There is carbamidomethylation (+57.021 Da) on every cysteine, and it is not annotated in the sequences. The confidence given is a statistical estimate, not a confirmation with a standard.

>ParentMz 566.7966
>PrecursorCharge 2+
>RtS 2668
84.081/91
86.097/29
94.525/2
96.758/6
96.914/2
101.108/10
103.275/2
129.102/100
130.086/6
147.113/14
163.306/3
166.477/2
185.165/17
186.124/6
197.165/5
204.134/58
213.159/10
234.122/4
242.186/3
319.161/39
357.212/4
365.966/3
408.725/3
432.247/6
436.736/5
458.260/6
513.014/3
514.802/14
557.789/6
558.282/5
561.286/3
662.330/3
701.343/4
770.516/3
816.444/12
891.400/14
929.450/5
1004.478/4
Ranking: {"KLDNTEIN(+0.98)GK": 0.99}
Chemical formula: C47H81N13O19
Mass error: +1.3 ppm
Share of listed intensity explained: 80%
Bonds covered: 9 of 9
Source protein: RRM domain-containing protein (TRIADDRAFT_63986, B3S0L3)
Residues: 171-180
Assignments: y1 at 147.113; y2 at 204.134; y3 at 319.161; y4 at 432.247; y5 at 561.286; y6 at 662.330; y8 at 891.400; y9 at 1004.478; b2 at 242.186; b3 at 357.212; b6 at 701.343; b8 at 929.450; y1-H2O at 129.102; y1-NH3 at 130.086; y2-H2O at 186.124; a1 at 101.108; parent-H2O++ at 557.789; parent-NH3++ at 558.282; immonium K-NH3 at 84.081; immonium L/I at 86.097

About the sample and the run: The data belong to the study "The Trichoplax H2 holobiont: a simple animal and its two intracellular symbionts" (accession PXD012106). The sample was prepared from Trichoplax sp. H2. Sample details: material: whole animals. Protease used: trypsin. Instrument: Q Exactive (fragmentation by HCD).